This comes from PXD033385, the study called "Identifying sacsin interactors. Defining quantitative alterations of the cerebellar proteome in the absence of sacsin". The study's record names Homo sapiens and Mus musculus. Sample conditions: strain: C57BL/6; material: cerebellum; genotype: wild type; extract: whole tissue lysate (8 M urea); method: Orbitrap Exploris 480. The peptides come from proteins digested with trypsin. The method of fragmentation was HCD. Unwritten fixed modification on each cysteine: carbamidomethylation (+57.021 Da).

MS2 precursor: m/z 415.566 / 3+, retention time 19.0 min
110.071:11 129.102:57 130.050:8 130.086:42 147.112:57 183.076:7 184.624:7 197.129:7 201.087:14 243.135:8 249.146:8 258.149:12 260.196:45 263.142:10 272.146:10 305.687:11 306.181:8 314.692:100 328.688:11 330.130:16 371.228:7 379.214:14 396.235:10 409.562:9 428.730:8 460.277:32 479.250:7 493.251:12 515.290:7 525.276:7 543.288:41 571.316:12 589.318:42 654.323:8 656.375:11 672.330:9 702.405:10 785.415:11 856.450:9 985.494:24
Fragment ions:
- y1, 147.11
- y2, 260.20
- y4, 460.28
- y5, 589.32
- y6, 702.41
- b4, 543.29
- b4(2+), 272.15
- b5, 656.38
- b5(2+), 328.69
- b6, 785.42
- b7, 856.45
- b7(2+), 428.73
- b8, 985.49
- b8(2+), 493.25
- y1-H2O, 129.10
- y1-NH3, 130.09
- y3-H2O, 371.23
- b3-H2O, 396.24
- b4-H2O, 525.28
- b4-H2O(2+), 263.14
- a4, 515.29
- p-H2O(3+), 409.56
- internal EA-H2O, 183.08
- internal EA, 201.09
- internal EI, 243.14
- internal EAE, 330.13
Likeliest peptide: RKEEIEAEIK
ID confidence: 0.85
Other contenders: anything else - 0.15
Mods: none; Chemical formula: C53H93N15O19; Theoretical neutral mass: 1243.6772 Da; Cleavages seen: 6 of 9; Neutral mass: 1243.676 Da; Residues the ladder does not order: R1-E4